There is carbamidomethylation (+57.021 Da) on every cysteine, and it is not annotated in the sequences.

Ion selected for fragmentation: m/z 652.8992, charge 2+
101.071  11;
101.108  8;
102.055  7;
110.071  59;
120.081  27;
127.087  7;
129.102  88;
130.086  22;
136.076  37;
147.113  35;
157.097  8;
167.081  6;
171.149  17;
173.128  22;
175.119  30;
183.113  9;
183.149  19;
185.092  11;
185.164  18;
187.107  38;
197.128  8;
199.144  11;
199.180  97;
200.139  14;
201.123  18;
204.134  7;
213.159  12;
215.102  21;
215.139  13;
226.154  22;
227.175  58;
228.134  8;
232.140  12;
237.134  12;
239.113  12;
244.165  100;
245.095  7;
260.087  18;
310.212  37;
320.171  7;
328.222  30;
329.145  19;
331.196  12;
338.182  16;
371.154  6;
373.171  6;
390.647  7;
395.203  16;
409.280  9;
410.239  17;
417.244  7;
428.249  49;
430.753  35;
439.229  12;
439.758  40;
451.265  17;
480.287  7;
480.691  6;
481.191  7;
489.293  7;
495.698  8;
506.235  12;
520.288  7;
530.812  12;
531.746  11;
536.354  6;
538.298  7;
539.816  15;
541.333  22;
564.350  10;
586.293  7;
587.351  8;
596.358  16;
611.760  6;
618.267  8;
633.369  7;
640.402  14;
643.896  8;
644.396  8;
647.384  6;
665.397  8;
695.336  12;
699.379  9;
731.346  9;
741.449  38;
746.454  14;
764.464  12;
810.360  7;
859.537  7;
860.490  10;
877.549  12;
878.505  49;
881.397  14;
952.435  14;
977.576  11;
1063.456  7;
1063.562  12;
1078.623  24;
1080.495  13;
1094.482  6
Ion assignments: 101.108 [Imm-K], 110.071 [Imm-H], 129.102 [y1-18], 130.086 [y1-17], 147.113 [y1], 157.097 [internal-PS-28], 167.081 [internal-PS-18], 173.128 [internal-TV-28], 183.113 [internal-TV-18], 185.092 [internal-PS], 185.164 [internal-VL-28], 197.128 [internal-LT-18], 199.180 [a2], 201.123 [internal-TV], 213.159 [internal-VL], 215.139 [internal-LT], 226.154 [y2-18], 227.175 [b2], 237.134 [internal-VH], 239.113 [internal-HT], 244.165 [y2], 310.212 [b3-18], 320.171 [internal-TVH-18], 328.222 [b3], 331.196 [y3], 338.182 [internal-TVH], 409.280 [b4-18], 410.239 [y4-18], 428.249 [y4], 430.753 [y8-18(2+)], 439.229 [internal-TVHT], 439.758 [y8(2+)], 451.265 [internal-LTVH], 480.287 [y9-18(2+)], 489.293 [y9(2+)], 530.812 [y10-18(2+)], 536.354 [a5], 539.816 [y10(2+)], 541.333 [y5], 564.350 [b5], 587.351 [y11-18(2+)], 596.358 [y11(2+)], 640.402 [y6], 643.896 [precursor-18(2+)], 644.396 [precursor-18(2+) iso1], 647.384 [b6-18], 665.397 [b6], 741.449 [y7], 746.454 [b7-18], 764.464 [b7], 859.537 [b8-18], 860.490 [y8-18], 877.549 [b8], 878.505 [y8], 977.576 [y9], 1078.623 [y10]
Leading candidate: ILTVHTVLPSPK (99%)
Mods: none
Chemical formula: C61H105N15O16
Monoisotopic mass: 1303.7864 Da
Error: -1.9 ppm
Bond coverage: 11 of 11
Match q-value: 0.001
Specificity: one end was not made by the enzyme
Order not fixed by the main ion series: none

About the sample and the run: Sample details: organism: SEM1b microbial consortium (Ruminiclostridium thermocellum, Coprothermobacter proteolyticus, Methanothermobacter thermautotrophicus and others); material: cells from culture; medium: spruce cellulose medium; time: 18 h. Protease for the digest: trypsin. Spectra were acquired by HCD fragmentation; the instrument was Q Exactive.